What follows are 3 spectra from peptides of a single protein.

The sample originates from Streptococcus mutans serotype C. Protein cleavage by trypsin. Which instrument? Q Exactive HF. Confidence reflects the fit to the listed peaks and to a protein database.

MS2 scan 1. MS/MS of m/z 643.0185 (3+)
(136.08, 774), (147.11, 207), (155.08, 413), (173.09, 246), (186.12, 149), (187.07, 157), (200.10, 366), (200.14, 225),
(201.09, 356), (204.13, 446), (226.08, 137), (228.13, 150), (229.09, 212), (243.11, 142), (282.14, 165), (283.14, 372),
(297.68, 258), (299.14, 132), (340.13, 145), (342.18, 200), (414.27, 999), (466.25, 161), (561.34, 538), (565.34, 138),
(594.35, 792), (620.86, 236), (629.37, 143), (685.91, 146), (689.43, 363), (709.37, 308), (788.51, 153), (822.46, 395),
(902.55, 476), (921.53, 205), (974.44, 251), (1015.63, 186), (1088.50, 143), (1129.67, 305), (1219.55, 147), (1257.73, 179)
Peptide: GAAENNLQNINVKFPLGK
Reliability: secure
Identified fragments: y4 = 414.27, y5 = 561.34, y8 = 902.55, y2 = 204.13, b3 = 200.10, y6 = 689.43, internal AE = 201.09, y10 = 1129.67, internal AE-CO = 173.09, y11-NH3++ = 620.86, internal NL-CO = 200.14, internal NN = 229.09, y1 = 147.11, internal NNL = 342.18, y9 = 1015.63, y11 = 1257.73, internal NL = 228.13, y2-H2O = 186.12, y12++ = 685.91, y11++ = 629.37, internal QN = 243.11, y10++ = 565.34
Apparently also in the isolation window: EGLMTTIHAYTGDQMVLDGPHRK (4+), giving b2 = 187.07, y5 = 594.35, y6 = 709.37, y7 = 822.46, y8 = 921.53

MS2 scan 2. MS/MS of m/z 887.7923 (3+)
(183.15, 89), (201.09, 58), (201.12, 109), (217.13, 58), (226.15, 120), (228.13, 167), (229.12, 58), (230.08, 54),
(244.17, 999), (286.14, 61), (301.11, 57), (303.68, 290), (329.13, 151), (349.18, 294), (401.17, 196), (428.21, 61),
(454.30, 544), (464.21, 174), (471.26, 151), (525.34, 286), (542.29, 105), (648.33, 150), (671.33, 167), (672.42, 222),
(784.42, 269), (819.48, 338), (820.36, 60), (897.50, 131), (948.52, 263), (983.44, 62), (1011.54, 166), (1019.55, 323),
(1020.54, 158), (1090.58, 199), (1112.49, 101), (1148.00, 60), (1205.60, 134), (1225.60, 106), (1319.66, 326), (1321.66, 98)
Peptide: DKNIAEILNMTVNDAAEFFAPIPK
Reliability: secure
Identified fragments: y2 = 244.17, y4 = 454.30, y7 = 819.48, y12 = 1319.66, y9 = 1019.55, y5 = 525.34, b7 = 784.42, y8 = 948.52, y10 = 1090.58, b6 = 671.33, internal NI = 228.13, b9 = 1011.54, b4 = 471.26, y11 = 1205.60, b8 = 897.50, y2-H2O = 226.15, internal TV = 201.12, b11-H2O = 1225.60, b5 = 542.29, internal AE = 201.09, internal NDA = 301.11, internal ND = 230.08

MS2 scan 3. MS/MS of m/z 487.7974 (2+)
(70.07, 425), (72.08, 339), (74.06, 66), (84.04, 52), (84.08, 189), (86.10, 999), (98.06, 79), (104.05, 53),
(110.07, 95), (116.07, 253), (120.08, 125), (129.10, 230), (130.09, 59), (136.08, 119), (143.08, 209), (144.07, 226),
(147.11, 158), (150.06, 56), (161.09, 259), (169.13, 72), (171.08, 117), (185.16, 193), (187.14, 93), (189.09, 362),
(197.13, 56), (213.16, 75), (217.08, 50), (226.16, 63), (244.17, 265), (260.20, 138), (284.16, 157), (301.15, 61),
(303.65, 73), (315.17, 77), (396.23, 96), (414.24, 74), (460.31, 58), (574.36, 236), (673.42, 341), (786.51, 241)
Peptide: STLVNSILK
Reliability: secure
Identified fragments: imm(L/I) = 86.10, b2 = 189.09, y6 = 673.42, imm(V) = 72.08, a2 = 161.09, y7 = 786.51, y5 = 574.36, y1-H2O = 129.10, internal LV-CO = 185.16, imm(K-NH3) = 84.08, y1 = 147.11, b3-H2O = 284.16, y2 = 260.20, b2-H2O = 171.08, internal NSI = 315.17, internal LV = 213.16, internal LVNS = 414.24, imm(T) = 74.06, internal VNS = 301.15, y1-NH3 = 130.09, y4 = 460.31

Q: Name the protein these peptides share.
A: UvrABC system protein A (uvrA, P72481).

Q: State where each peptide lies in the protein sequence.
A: GAAENNLQNINVKFPLGK (618-635), STLVNSILK (648-656), DKNIAEILNMTVNDAAEFFAPIPK (782-805).

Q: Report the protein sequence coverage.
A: That is 51 of 943 residues, so 5%.